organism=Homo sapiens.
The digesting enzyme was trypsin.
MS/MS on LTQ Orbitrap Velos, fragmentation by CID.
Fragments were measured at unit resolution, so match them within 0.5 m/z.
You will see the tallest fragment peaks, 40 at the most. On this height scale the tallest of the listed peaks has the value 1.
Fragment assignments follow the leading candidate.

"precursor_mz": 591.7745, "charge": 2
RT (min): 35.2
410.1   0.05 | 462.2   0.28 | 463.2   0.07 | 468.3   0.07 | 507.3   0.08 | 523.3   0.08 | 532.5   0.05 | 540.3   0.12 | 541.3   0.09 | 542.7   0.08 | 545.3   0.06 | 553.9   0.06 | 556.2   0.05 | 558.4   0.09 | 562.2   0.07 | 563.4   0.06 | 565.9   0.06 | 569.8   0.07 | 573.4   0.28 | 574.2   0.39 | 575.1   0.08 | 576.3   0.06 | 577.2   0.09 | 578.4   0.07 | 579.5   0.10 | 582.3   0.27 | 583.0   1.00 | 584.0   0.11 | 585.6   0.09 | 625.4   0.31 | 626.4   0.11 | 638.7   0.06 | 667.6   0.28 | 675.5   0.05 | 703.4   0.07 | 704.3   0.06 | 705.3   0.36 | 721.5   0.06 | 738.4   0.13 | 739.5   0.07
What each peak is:
y4	462.2
y5 +Y	625.4
y6 +I	738.4
b6	558.4
b6-H2O	540.3
b7-H2O	703.4
p-H2O^2	583.0
y4 isotope	463.2
y5 isotope	626.4
y6 isotope	739.5
Leading candidate: DGNGTIYPM(+15.99)AK
ID confidence: 0.90
Molecular formula: C50H79N13O18S
Calculated mass: 1181.5387 Da
Precursor error: -3.6 ppm
Share of listed intensity explained: 40%
Source protein: E3 ubiquitin-protein ligase UBR5 (UBR5, O95071)
Neutral mass: 1181.534 Da
Residues whose order the peaks leave open: D1-T5, P8-K11